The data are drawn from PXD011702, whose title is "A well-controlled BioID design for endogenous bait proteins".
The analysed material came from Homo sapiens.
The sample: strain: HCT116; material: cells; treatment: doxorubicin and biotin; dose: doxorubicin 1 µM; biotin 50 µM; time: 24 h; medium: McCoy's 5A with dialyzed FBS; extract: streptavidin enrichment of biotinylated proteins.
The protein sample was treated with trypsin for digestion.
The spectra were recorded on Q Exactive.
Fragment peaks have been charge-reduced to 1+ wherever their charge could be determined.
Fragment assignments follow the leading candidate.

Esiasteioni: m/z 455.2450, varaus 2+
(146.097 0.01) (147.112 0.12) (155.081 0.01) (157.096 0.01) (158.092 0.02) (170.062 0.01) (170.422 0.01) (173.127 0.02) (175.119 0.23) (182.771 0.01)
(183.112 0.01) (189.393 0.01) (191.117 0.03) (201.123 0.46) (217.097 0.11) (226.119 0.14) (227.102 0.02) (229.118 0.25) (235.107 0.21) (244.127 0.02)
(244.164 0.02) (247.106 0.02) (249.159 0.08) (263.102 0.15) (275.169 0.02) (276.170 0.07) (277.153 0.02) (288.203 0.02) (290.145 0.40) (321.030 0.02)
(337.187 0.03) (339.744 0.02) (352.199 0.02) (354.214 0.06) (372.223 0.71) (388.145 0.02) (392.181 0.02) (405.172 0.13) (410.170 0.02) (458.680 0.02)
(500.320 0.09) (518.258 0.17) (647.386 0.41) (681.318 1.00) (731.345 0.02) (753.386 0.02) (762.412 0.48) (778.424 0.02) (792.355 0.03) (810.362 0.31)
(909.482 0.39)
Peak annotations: 147.112 = y1 | 235.107 = a2 | 263.102 = b2 | 275.169 = y2 | 354.214 = y3-H2O | 372.223 = y3 | 410.170 = b3 | 500.320 = y4 | 647.386 = y5 | 762.412 = y6 | 909.482 = p
ID: FDFKPQK
Conf.: 99%
Modified residues: none
Monoisotopic mass: 908.4756 Da
Error: -0.2 ppm
Matched intensity: 41%
Backbone bonds with an ion: 6 of 6
Organism: Homo sapiens
Order not fixed by the main ion series: none